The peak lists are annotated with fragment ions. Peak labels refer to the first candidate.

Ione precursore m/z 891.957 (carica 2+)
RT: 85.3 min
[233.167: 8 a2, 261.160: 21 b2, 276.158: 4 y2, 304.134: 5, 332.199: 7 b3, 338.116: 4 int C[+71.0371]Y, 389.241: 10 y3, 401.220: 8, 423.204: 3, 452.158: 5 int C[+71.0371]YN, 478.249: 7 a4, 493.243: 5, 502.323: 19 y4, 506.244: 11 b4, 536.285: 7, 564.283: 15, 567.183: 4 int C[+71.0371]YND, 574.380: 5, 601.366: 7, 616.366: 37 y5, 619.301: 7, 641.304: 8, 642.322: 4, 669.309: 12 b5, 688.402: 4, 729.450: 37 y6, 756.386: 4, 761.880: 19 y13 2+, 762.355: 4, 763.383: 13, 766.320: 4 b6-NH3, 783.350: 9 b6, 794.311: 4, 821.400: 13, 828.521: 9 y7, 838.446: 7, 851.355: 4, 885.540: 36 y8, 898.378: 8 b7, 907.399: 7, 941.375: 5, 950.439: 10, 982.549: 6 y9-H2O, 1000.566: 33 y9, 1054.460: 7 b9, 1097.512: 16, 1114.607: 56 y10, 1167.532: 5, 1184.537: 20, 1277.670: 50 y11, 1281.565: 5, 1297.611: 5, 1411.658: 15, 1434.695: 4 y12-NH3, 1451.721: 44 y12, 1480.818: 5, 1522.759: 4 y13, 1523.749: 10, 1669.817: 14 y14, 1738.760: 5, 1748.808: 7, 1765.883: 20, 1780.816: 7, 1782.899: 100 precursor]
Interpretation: LFAC[+71.0371]YNDGVINLLEK (confidence 0.99)
Chemical formula: C81H127N19O24S | Bonds covered: 13 of 14 | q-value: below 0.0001 | From protein: Clathrin coat assembly protein AP180 (SNAP91, O60641) | Position in protein: 207-221 | Measured neutral mass: 1781.899 Da

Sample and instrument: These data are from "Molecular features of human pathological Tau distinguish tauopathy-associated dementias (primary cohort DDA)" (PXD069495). Species: Homo sapiens. Experimental condition: material: cerebral cortex; clinical group: chronic traumatic encephalopathy; extract: sarkosyl-insoluble fraction. Proteins were proteolysed with trypsin. The instrument was timsTOF Pro.